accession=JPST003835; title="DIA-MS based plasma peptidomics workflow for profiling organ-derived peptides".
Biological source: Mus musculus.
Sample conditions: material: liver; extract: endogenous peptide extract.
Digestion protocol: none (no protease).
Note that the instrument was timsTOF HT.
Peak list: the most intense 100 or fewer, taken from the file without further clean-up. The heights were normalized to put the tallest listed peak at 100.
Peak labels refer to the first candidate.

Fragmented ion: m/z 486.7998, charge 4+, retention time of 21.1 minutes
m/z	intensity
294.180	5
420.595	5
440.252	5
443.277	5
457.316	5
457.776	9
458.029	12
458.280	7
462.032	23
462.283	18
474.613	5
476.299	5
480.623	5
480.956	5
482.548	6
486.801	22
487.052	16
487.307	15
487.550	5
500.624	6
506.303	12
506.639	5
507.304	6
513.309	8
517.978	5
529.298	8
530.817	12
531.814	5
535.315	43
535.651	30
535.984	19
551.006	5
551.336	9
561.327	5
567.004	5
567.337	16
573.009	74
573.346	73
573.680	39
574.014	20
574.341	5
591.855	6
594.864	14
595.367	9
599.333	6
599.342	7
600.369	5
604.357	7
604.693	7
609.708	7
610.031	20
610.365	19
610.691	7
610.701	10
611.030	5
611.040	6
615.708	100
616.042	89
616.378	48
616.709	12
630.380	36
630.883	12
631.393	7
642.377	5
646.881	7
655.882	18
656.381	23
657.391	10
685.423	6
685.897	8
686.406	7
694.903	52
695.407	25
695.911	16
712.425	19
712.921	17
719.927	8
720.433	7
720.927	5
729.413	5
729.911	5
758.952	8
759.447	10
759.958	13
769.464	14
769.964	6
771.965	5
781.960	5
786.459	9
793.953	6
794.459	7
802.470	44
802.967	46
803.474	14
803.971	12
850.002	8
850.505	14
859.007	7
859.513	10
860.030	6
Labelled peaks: y2 = 294.180, y10+++ = 420.595, internal KLSK = 457.316, y15++++ = 462.032, y15++++ iso1 = 462.283, p-NH3++++ = 482.548, p++++ = 486.801, p++++ iso1 = 487.052, p++++ iso2 = 487.307, y12+++ = 506.303, y12+++ iso1 = 506.639, b13+++ = 513.309, y8++ = 530.817, b14+++ = 551.006, b14+++ iso1 = 551.336, y14+++ = 573.009, y14+++ iso1 = 573.346, y14+++ iso2 = 573.680, y14+++ iso3 = 574.014, y9++ = 594.864, y9++ iso1 = 595.367, y15+++ = 615.708, y15+++ iso1 = 616.042, y15+++ iso2 = 616.378, y15+++ iso3 = 616.709, y10++ = 630.380, y10++ iso1 = 630.883, b6 = 685.423, y11-H2O++ = 685.897, y11++ = 694.903, y11++ iso1 = 695.407, y11++ iso2 = 695.911, y12++ = 758.952, y6-NH3 = 759.447, b13++ = 769.464, b13++ iso1 = 769.964, y13-NH3++ = 793.953, y13-NH3++ iso1 = 794.459, y13++ = 802.470, y13++ iso1 = 802.967, y13++ iso2 = 803.474, y13++ iso3 = 803.971, y14-H2O++ = 850.002, y14-NH3++ = 850.505, y14++ = 859.007, y14++ iso1 = 859.513
Best candidate: VKLSKEAKQRLQQLFK (0.99)
Mods: none
Molecular formula: C88H154N26O23
Monoisotopic mass: 1943.1680 Da
Mass error: +1.1 ppm
Share of listed intensity explained: 66%
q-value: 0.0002
Protein: Mitochondrial import receptor subunit TOM7 homolog (Tomm7, Q9D173)
Precursor neutral mass: 1943.170 Da